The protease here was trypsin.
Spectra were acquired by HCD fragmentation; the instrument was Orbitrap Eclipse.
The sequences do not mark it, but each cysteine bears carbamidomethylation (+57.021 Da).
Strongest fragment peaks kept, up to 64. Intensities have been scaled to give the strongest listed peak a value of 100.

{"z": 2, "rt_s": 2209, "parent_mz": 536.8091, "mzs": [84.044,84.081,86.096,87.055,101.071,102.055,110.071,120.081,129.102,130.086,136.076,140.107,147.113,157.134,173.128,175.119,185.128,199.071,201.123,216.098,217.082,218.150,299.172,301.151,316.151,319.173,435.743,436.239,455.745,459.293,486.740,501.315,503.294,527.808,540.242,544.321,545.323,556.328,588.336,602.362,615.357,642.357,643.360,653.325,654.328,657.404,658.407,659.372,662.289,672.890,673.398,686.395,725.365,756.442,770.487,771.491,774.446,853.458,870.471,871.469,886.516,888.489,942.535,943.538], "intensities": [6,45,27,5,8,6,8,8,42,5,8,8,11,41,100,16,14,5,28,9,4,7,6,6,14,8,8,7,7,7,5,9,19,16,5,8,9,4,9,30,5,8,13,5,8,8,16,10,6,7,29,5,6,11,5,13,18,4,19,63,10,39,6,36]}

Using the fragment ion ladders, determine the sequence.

Given a precursor m/z of 536.8091 and a charge of 2+, the neutral mass equals 1071.604 Da.

y series, read from the C-terminus, starting from water plus a proton (19.018):
y1 175.119: +156.101 = R
y3 319.173: +144.054 = maybe G + S; order not shown
y? 503.294: +184.121 = maybe A + L/I; order not shown
y? 602.362: +99.068 = V
y? 673.398: +71.036 = A
y? 774.446: +101.048 = T
y? 888.489: +114.043 = N
Beyond the last y ion, up to the whole peptide (MH+): 184.12 = maybe A + L/I; order not shown

b fragments, read from the N-terminus, starting with one proton (1.007):
b2 185.128: +184.121 = maybe A + L/I; order not shown
b3 299.172: +114.044 = N

What the steps support is [184.121]NTAV[184.121][144.054]R; they leave the rest open.

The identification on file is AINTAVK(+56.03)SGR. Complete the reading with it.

- AI: calculated 184.121, observed 184.121
- K(+56.03): calculated 184.121, observed 184.121
- SG: calculated 144.053, observed 144.054
Calculated mass 1071.604 Da; observed 1071.604 Da.

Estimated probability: 0.90
Peaks accounted for:
m/z 175.119: y1
m/z 319.173: y3
m/z 503.294: y4
m/z 602.362: y5
m/z 673.398: y6
m/z 774.446: y7
m/z 888.489: y8
m/z 185.128: b2
m/z 299.172: b3
m/z 756.442: y7-H2O
m/z 870.471: y8-H2O
m/z 871.469: y8-NH3
m/z 435.743: y8-H2O(2+)
m/z 436.239: y8-NH3(2+)
m/z 157.134: a2
m/z 527.808: parent-H2O(2+)
m/z 86.096: Imm-L/I
m/z 87.055: Imm-N